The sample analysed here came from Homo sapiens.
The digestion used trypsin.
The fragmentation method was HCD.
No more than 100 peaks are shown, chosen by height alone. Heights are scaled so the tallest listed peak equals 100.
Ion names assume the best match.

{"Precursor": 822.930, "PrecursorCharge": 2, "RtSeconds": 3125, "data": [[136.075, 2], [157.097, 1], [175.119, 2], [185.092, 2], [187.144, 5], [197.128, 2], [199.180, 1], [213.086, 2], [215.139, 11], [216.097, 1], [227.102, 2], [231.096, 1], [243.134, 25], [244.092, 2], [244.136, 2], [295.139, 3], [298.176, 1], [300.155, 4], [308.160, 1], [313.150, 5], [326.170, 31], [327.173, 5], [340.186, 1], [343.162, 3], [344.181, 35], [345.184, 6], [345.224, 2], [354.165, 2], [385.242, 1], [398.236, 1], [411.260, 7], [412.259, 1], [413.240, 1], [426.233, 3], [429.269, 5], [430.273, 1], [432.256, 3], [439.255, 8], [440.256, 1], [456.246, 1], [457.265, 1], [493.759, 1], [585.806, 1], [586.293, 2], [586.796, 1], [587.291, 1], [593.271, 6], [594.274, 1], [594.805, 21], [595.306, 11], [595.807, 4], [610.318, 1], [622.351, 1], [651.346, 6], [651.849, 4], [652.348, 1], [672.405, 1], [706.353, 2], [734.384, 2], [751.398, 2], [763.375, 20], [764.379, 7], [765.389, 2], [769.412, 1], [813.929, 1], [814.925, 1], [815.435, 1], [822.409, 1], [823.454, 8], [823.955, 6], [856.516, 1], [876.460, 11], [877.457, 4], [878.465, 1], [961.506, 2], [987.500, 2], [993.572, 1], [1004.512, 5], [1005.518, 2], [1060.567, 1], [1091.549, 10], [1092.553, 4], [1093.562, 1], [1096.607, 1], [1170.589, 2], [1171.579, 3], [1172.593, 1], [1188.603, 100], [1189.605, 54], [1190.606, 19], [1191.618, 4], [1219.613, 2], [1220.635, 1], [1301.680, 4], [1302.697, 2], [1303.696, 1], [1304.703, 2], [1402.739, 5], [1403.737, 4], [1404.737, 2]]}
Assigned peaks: 175.12 is y1 +R | 345.22 is y3 +GL | 432.26 is y4 +S | 1004.51 is y9 | 1091.55 is y10 +S | 1188.60 is y11 +P | 594.81 is y11^2+ | 1301.68 is y12 +L | 651.35 is y12^2+ | 1402.74 is y13 +T | 243.13 is b2 +LE | 344.18 is b3 +T | 457.27 is b4 +L | 987.50 is y9-17 | 493.76 is y9-18^2+ | 1170.59 is y11-18 | 1171.58 is y11-17 | 586.29 is y11-17^2+ | 326.17 is b3-18 | 439.26 is b4-18 | 215.14 is a2 | 429.27 is a4 | 813.93 is parent-18^2+ | 157.10 is PS-28 internal | 185.09 is PS internal | 213.09 is ET-18 internal | 231.10 is ET internal | 298.18 is LPS internal | 300.16 is Q[Deamidated]LG internal | 413.24 is Q[Deamidated]LGL internal | 244.14 is b2 isotope | 327.17 is b3-18 isotope | 345.18 is b3 isotope | 430.27 is a4 isotope | 440.26 is b4-18 isotope | 586.80 is y11-17^2+ isotope | 595.31 is y11^2+ isotope | 595.81 is y11^2+ 2nd isotope | 651.85 is y12^2+ isotope | 652.35 is y12^2+ 2nd isotope | 1005.52 is y9 isotope | 1092.55 is y10 isotope | 1093.56 is y10 2nd isotope | 1172.59 is y11-17 isotope | 1189.61 is y11 isotope | 1190.61 is y11 2nd isotope | 1191.62 is y11 3rd isotope | 1403.74 is y13 isotope | 1404.74 is y13 2nd isotope
ID: LETLPSQ[Deamidated]LGLC[Carbamidomethyl]SGLR
Match confidence: almost certain
Modifications: deamidation on Q7 and carbamidomethylation on C11
Chemical formula: C70H121N19O24S
Calculated mass: 1643.8553 Da
Cleavages seen: 8 of 14
From protein: Volume-regulated anion channel subunit LRRC8E (LRRC8E, Q6NSJ5)
Location: 665-679
Neutral mass: 1643.845 Da